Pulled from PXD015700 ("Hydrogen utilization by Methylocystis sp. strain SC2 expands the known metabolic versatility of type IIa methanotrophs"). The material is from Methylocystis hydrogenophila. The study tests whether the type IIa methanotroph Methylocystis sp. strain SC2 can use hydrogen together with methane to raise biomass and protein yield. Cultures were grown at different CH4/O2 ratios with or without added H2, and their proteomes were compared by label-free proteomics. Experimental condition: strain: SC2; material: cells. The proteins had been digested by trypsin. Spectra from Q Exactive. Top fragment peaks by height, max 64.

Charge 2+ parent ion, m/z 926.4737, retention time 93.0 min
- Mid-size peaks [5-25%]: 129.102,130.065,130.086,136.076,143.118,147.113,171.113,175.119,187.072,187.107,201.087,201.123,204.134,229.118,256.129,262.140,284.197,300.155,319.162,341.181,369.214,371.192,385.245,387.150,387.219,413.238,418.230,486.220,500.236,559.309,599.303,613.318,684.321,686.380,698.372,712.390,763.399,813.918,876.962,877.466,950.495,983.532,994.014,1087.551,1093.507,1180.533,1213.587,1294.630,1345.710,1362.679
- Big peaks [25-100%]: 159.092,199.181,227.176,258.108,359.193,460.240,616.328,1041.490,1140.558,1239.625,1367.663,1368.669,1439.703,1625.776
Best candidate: LIGEAEVVDYFGVTPDK, probability 99%
Formula: C85H130N18O28 | Matched intensity: 73% | Bond coverage: 14 of 16 | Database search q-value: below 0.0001 | Measured neutral mass: 1850.933 Da | Residues whose order the peaks leave open: D9-Y10
Ions assigned:
y(1)	147.113
y(2)	262.140
y(3)	359.193
y(4)	460.240
y(5)	559.309
y(6)	616.328
y(7)	763.399
y(9)	1041.490
y(10)	1140.558
y(11)	1239.625
y(12)	1368.669
y(13)	1439.703
y(15)	1625.776
b(2)	227.176
b(3)	284.197
b(4)	413.238
b(6)	613.318
b(7)	712.390
y(1)-H2O	129.102
y(1)-NH3	130.086
y(3)-H2O	341.181
y(6)-NH3	599.303
a(2)	199.181
a(4)	385.245
IG-CO internal	143.118
IG internal	171.113
GE internal	187.072
EA internal	201.087
VT internal	201.123
EV internal	229.118
GEA internal	258.108
IGE internal	300.155
IGEA internal	371.192
GEAE internal	387.150
Y immonium	136.076